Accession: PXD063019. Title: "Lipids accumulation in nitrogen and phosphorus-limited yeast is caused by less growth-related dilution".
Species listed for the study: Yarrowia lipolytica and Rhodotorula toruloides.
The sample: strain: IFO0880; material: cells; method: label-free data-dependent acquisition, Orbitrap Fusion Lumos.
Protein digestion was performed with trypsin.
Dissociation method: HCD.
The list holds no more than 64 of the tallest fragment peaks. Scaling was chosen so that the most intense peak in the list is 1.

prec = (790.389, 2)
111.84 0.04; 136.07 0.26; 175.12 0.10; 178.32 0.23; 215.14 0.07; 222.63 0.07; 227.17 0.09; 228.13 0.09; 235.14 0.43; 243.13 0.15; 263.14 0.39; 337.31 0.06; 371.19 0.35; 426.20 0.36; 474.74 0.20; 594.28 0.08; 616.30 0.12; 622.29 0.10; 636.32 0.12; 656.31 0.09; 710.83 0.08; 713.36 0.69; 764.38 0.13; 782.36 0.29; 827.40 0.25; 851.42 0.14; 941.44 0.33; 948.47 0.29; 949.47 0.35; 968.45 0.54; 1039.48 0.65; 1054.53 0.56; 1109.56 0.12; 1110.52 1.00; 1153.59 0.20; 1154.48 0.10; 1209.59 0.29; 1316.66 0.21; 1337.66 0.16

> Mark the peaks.
175.12 = y1, 782.36 = y6, 968.45 = y7, 1039.48 = y8, 1110.52 = y9, 1209.59 = y10, 243.13 = b2, 371.19 = b3, 215.14 = a2, 136.07 = Imm-Y

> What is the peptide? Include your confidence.
IEQVAAWEIDSYR (99%)
Another precursor seems to contribute: VYYVLNNPPEGWK, charge 2, m/z 789.90; its peaks: 263.14 = b2, 426.20 = b3, 616.30 = y5, 713.36 = y6, 827.40 = y7, 941.44 = y8, 1054.53 = y9, 1316.66 = y11